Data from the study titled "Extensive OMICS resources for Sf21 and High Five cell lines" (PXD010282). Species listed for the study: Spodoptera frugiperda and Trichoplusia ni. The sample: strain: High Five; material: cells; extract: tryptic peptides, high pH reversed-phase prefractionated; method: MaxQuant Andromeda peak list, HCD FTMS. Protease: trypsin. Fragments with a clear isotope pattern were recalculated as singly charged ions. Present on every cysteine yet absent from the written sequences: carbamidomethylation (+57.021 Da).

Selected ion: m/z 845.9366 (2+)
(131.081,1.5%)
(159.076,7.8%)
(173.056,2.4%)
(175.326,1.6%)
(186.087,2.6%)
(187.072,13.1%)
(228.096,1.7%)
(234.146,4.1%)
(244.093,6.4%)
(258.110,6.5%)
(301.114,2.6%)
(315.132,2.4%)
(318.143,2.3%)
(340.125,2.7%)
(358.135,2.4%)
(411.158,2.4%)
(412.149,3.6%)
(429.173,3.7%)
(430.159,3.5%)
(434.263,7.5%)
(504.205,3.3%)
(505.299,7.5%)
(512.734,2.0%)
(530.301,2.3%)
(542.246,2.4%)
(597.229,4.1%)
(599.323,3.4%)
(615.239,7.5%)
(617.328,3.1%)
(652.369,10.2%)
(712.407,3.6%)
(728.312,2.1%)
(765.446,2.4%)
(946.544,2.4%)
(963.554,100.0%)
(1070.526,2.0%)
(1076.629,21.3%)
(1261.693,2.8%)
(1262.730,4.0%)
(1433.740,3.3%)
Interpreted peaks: y2+ 234.15, y4+ 434.26, y5+ 505.30, y6+ 652.37, y7+ 765.45, y9+ 963.55, y10+ 1076.63, b2+ 187.07, b3+ 258.11, b4+ 315.13, b5+ 430.16, b7+ 615.24, b8+ 728.31, b5-H2O+ 412.15, b7-H2O+ 597.23, a2+ 159.08, int. GD 173.06, int. GQ 186.09, int. AGD 244.09, int. DGQ 301.11, int. GDGQ 358.14, int. PTLFA 530.30, int. PTLFAS 617.33
Top candidate: DAAGDGQIPTLFASISK - high
Mods: none | Formula: C74H119N19O26 | Theoretical neutral mass: 1689.8574 Da | Precursor mass error: +0.8 ppm | Intensity explained: 83% | Cleavages seen: 11 of 16 | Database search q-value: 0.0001 | Residues whose order the peaks leave open: D1-A2, G6-Q7, P9-T10, S14-I15, S16-K17